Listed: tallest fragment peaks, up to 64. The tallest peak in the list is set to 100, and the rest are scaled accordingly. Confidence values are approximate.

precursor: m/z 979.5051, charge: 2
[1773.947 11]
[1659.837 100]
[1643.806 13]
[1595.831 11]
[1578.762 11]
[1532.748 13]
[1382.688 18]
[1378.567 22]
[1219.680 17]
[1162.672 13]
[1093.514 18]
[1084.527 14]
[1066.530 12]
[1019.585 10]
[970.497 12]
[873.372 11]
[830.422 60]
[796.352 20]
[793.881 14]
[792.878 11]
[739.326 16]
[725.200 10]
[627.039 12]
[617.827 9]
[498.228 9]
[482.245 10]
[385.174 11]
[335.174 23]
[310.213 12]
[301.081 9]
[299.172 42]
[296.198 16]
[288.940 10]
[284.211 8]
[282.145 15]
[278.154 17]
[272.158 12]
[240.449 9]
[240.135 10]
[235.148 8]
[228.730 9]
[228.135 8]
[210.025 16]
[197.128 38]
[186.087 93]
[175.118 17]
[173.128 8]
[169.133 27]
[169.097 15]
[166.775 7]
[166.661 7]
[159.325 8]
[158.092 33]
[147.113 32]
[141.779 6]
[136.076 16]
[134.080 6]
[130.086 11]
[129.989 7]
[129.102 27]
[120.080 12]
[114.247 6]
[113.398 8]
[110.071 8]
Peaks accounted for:
ion	m/z
y1	147.11
y2	278.15
y3	335.17
y4	482.25
y6	739.33
y7	796.35
y10	1093.51
y15	1659.84
y15^2+	830.42
b2	186.09
b3	299.17
b12	1219.68
y1-H2O	129.10
y1-NH3	130.09
b3-NH3	282.15
a2	158.09
p-H2O^2+	970.50
int PA	169.10
immonium F	120.08
Best match: NAIPALREPSLGPC[+57.0215]FGMK
Confidence: 0.99
Modifications: carbamidomethylation on C14; Calculated monoisotopic mass: 1956.9914 Da; Mass error: +2.2 ppm; Share of listed intensity explained: 52%; Protein: Formate--tetrahydrofolate ligase (fhs, A0A2D3NBK1); Species: Prevotella intermedia; Precursor neutral mass: 1956.996 Da

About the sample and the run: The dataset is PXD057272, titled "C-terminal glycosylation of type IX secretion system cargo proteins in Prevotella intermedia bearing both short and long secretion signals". The sample originates from Prevotella intermedia ATCC 25611 = DSM 20706. The sample: strain: ATCC 25611; medium: brain-heart infusion and tryptic soy broth with hemin, vitamin K and cysteine; time: 24 h growth. Protein digestion was performed with trypsin. Measurements were performed with Orbitrap Fusion Lumos as the instrument.